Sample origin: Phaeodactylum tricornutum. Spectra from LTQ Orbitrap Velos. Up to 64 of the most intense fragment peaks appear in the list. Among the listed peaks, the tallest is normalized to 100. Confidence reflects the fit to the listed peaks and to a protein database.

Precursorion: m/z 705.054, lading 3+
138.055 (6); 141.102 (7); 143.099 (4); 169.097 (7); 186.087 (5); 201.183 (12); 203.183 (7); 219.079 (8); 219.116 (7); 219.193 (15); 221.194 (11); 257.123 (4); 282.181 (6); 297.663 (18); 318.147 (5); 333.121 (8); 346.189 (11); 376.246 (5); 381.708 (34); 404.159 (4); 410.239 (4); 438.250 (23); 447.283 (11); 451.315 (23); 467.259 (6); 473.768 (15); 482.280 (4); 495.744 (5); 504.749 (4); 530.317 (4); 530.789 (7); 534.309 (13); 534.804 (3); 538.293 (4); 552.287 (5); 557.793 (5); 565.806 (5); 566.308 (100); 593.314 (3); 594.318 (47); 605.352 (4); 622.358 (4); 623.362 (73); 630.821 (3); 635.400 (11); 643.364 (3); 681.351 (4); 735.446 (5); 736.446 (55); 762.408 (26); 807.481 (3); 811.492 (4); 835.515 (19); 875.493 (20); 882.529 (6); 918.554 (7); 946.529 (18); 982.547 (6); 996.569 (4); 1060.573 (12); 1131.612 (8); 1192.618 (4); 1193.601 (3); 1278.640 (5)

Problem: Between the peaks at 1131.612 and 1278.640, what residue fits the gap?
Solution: Measured gap 147.028 versus residue mass 147.035: a match to methionine (M) with oxidation.

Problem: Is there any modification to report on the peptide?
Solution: Yes, an iTRAQ 8-plex tag on the N-terminus, oxidation on M3, oxidation on M10 and an iTRAQ 8-plex tag on K15.

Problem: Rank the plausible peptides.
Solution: {"(itraq8)-AAM(ox)PALANAM(ox)VIGDK(itraq8)": "99%"}

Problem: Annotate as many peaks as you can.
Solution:
- 451.32: y1
- 623.36: y3
- 736.45: y4
- 835.52: y5
- 982.55: y6
- 376.25: b1
- 447.28: b2
- 594.32: b3
- 762.41: b5
- 875.49: b6
- 946.53: b7
- 1060.57: b8
- 1131.61: b9
- 1278.64: b10
- 605.35: y3-H2O
- 918.55: y6-CH4SO
- 530.32: b3-CH4SO
- 811.49: b6-CH4SO
- 882.53: b7-CH4SO
- 996.57: b8-CH4SO
- 141.10: internal PA-CO
- 169.10: internal PA
- 186.09: internal AN
- 219.08: internal AM(ox)
- 257.12: internal ANA
- 282.18: internal PAL
- 318.15: internal AM(ox)V
- 333.12: internal NAM(ox)
- 404.16: internal ANAM(ox)
- 467.26: internal PALAN
- 538.29: internal PALANA

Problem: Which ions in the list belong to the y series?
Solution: y1, y3, y4, y5 and y6.

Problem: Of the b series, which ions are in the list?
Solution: b1, b2, b3, b5, b6, b7, b8, b9 and b10.

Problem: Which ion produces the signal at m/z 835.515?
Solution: That peak, m/z 835.515, is y5: the last 5 residues (VIGDK), charge 1+.